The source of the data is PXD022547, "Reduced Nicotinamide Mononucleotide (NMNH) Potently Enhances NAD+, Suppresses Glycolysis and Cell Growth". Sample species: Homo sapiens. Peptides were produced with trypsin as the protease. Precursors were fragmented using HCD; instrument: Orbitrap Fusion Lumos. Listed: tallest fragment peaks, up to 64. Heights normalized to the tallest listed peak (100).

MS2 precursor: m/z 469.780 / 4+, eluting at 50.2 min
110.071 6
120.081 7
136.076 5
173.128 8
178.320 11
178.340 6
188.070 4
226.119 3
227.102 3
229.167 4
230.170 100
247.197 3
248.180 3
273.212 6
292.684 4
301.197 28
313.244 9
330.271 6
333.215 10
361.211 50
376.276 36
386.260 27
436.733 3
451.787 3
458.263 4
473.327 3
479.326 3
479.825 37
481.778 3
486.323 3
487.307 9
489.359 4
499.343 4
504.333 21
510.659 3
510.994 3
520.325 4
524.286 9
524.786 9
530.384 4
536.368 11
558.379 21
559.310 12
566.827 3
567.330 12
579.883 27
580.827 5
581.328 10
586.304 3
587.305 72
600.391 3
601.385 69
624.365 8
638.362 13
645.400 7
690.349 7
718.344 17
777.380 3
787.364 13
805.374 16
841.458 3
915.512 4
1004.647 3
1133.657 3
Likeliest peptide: (+229.16)-MPEMSIK(+229.16)PQK(+229.16) (99%)
Modifications: a TMT 6/10/11-plex tag on the N-terminus, a TMT 6/10/11-plex tag on K7 and a TMT 6/10/11-plex tag on K10 | Calculated mass: 1875.0930 Da | Organism: Homo sapiens | Precursor neutral mass: 1875.091 Da | Order not shown by the fragments: none
Peak identities:
- int. PQ, 226.119
- int. PE, 227.102
- cleaved tag, 230.170
- y3-17^2, 292.684
- y3^2, 301.197
- a1, 333.215
- b1, 361.211
- y1, 376.276
- b2, 458.263
- y4^2, 479.825
- y2-18, 486.323
- y2-17, 487.307
- y2, 504.333
- y5^2, 536.368
- int. SIK(+229.16), 558.379
- a3, 559.310
- y6^2, 579.883
- b3, 587.305
- y3, 601.385
- b7^2, 638.362
- y7^2, 645.400
- a4, 690.349
- b4, 718.344
- a5, 777.380
- b5-18, 787.364
- b5, 805.374
- int. PEMSIK(+229.16), 915.512